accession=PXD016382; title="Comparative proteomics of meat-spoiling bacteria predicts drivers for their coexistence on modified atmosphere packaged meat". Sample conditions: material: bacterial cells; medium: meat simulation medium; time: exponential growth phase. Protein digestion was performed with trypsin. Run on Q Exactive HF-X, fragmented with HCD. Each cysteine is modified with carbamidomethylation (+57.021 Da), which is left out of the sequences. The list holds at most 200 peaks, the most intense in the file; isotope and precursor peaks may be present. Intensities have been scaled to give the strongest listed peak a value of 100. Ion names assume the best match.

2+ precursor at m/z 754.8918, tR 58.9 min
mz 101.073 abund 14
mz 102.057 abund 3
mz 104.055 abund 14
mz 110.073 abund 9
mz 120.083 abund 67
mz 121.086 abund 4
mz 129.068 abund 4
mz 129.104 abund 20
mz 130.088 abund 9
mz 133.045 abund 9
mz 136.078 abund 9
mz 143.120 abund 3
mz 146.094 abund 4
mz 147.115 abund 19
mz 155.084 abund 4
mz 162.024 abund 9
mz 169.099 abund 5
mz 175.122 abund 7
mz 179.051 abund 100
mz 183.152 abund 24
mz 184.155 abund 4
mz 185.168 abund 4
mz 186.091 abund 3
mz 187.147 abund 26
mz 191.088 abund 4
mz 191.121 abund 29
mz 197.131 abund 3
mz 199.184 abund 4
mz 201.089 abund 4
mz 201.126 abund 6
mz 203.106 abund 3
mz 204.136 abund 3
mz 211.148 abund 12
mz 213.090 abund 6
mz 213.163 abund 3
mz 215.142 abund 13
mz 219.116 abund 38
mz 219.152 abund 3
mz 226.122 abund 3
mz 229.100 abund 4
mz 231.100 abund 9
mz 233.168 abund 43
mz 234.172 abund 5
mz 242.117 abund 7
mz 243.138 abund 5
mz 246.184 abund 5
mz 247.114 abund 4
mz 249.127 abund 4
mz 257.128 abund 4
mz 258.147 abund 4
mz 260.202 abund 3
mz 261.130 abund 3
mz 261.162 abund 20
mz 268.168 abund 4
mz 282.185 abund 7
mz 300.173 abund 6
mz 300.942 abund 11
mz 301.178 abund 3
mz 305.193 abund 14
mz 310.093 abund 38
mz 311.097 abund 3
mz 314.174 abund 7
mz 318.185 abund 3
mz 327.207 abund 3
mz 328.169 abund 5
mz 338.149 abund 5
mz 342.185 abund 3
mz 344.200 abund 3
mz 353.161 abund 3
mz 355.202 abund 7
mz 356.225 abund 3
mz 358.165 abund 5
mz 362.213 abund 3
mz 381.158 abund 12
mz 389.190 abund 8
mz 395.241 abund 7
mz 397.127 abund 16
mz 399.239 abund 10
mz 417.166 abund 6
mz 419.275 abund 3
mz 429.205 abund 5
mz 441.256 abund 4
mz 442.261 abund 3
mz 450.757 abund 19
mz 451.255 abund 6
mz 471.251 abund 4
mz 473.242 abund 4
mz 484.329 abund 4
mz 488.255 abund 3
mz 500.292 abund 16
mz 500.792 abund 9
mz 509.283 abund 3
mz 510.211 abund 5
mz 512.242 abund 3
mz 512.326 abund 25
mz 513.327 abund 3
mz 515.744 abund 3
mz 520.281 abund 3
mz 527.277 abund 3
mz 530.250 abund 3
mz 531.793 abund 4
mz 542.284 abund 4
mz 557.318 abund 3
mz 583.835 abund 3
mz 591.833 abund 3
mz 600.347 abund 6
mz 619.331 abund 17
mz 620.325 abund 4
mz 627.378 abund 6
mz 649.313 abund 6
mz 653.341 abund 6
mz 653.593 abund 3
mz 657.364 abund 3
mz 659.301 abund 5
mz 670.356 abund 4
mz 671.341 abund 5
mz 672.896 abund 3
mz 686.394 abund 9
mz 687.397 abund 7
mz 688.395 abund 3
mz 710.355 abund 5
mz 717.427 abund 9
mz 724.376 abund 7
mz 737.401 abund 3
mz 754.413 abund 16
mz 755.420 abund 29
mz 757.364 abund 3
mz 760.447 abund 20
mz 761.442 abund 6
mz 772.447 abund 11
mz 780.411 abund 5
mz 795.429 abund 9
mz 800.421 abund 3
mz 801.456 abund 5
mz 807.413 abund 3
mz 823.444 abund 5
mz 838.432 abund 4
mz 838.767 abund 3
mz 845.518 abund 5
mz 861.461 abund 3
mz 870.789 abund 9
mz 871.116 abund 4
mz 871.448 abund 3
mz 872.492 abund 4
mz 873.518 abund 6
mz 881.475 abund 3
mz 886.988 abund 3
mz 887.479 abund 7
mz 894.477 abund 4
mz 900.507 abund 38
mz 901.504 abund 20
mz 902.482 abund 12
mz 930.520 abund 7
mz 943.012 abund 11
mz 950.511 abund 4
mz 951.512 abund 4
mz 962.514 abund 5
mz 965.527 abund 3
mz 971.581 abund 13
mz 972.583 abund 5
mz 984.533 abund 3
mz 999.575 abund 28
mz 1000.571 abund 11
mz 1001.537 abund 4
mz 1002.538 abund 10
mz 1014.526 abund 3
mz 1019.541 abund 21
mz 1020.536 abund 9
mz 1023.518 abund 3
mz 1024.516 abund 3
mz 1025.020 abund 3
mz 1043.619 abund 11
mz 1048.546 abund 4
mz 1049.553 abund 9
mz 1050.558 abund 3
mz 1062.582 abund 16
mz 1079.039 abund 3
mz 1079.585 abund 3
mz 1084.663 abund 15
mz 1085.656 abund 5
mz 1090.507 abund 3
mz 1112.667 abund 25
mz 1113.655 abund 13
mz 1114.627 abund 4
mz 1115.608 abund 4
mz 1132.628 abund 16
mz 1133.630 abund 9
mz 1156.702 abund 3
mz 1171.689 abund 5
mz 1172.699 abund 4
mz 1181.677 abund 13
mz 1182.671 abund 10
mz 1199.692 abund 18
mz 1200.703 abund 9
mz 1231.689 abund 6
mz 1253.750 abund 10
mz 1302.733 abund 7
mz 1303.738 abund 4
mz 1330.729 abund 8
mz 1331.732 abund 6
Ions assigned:
y1 179.05
b7 900.51
y2 310.09
b8 999.58
b9 1112.67
b4 512.33
b7 13C 901.50
b7(2+) 450.76
b10 1199.69
b8(2+) 500.29
y3 397.13
a9 1084.66
Imm-M 104.06
Imm-Q 101.07
b10-H2O 1181.68
a8 971.58
b6 772.45
b8 13C 1000.57
b10-H2O 13C 1182.67
b3 399.24
b10 13C 1200.70
b8(2+) 13C 500.79
Imm-C(cam) 133.05
Imm-Y 136.08
b11 1330.73
int. PYQ 389.19
b7(2+) 13C 451.26
b11 13C 1331.73
b10(2+) 600.35
y4 510.21
a8 13C 972.58
a4 484.33
Imm-E 102.06
b4 13C 513.33
int. PYQV 488.26
b11-NH3(2+) 657.36
y2 13C 311.10
b10-NH3(2+) 591.83
int. LEL 356.23
Peptide: RLELPYQVLSMC
P(correct): 0.99
Next best: n/a
Chemical formula: C66H109N17O19S2
Precursor mass error: +10.8 ppm
Intensity explained: 32%
Species: Brochothrix thermosphacta
Peptide ends: one end was not made by the enzyme
Order not fixed by the main ion series: R1-E3, P5-Y6